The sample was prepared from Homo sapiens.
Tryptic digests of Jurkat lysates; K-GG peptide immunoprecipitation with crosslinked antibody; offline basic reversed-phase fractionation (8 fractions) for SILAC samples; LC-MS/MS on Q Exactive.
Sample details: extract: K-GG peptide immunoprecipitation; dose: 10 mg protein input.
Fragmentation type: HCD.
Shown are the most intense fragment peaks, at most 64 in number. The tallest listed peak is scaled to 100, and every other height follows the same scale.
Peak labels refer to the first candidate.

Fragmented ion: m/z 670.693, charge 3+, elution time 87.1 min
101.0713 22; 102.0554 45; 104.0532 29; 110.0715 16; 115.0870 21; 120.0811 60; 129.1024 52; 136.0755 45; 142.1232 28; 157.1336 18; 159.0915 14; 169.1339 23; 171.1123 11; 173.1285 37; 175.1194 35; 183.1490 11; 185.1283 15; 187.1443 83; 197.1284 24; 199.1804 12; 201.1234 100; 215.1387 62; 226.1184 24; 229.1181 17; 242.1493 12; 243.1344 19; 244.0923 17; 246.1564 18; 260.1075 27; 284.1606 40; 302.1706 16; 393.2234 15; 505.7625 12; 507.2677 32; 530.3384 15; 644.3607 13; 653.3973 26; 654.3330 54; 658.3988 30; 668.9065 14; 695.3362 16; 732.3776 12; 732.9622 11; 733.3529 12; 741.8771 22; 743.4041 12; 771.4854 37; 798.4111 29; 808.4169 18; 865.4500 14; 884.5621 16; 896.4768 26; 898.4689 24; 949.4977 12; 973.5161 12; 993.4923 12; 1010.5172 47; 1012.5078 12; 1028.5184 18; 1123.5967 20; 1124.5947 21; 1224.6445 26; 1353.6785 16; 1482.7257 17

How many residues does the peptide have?
It contains 17 residues.

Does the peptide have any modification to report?
No.

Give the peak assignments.
507.27 y4; 896.48 y7 +KFN; 1010.52 y8 +N; 505.76 y8 2+; 1123.60 y9 +L; 1224.64 y10 +T; 1353.68 y11 +E; 1482.73 y12 +E; 741.88 y12 2+; 798.41 y13 2+ +L; 898.47 y15 2+ +SL; 215.14 b2 +LT; 302.17 b3 +S; 993.49 y8-NH3; 733.35 y12-NH3 2+; 197.13 b2-H2O; 284.16 b3-H2O; 743.40 b13-H2O 2+; 187.14 a2; 102.06 immonium E; 120.08 immonium F; 1124.59 y9 isotope

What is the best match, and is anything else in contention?
1) LTSLLEETLNKFNFARN, 0.98

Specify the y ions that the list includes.
y4, y7, y8, y9, y10, y11, y12, y13 and y15.

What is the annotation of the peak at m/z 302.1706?
m/z 302.1706: b3, the first 3 residues (LTS), charge 1+.

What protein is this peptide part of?
Nuclear receptor-binding protein (NRBP1, Q9UHY1), residues 507 to 523.

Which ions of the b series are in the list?
b2 and b3.